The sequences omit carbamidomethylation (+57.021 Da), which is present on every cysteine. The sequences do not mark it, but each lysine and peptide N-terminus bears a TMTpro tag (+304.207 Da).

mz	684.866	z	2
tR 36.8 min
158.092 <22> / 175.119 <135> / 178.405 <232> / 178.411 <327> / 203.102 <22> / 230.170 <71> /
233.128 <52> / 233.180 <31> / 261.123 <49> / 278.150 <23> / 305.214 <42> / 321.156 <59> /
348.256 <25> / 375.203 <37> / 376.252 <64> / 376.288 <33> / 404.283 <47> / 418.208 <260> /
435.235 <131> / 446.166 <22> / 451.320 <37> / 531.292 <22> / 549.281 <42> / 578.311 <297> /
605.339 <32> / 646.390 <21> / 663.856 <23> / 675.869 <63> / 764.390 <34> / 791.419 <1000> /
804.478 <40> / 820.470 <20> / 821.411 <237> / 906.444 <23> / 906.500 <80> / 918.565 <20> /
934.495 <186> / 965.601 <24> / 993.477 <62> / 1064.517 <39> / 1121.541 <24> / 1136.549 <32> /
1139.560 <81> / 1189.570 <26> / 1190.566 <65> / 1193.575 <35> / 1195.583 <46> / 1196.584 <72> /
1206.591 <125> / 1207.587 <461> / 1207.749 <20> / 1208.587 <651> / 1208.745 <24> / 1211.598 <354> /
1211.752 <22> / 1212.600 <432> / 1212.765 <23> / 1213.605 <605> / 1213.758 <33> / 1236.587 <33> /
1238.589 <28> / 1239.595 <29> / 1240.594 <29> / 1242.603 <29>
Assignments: y_1 +R 175.119 | y_3 +PY 435.235 | y_5 +GL 605.339 | y_6 +W 791.419 | y_7 +D 906.444 | y_8 +S 993.477 | b_1 +A 376.252 | b_3 +SD 578.311 | b_4 +W 764.390 | b_5 +G 821.411 | b_6 +L 934.495 | y_1-17 158.092 | y_2-17 321.156 | y_3-17 418.208 | y_4-17 531.292 | a_1 348.256 | a_6 906.500 | internal-SDWG 446.166 | whole tag 305.214
ID: ASDWGLPYR - 0.99
Elemental formula: C57[13C]7H94N14[15N]2O17 | Calculated monoisotopic mass: 1367.7158 Da | Explained intensity: 38% | Bonds covered: 7 of 8 | Source protein: Protocadherin Fat 1 (FAT1, Q14517) | Residues: 540-548 | Residues whose order the peaks leave open: P7-Y8

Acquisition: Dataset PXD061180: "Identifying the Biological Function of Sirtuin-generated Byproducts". The sample material stems from Homo sapiens. The sample: strain: HCT116; material: cell lysate; extract: soluble fraction after 48-58 °C heat gradient; multiplexed treatments: water control, O-acetyl-ADP-ribose, ADP-ribose, nicotinamide, NAD, AMP (1 mM each). The proteins had been digested by trypsin. The fragmentation method was HCD, and the measurements were made on Orbitrap Fusion Lumos.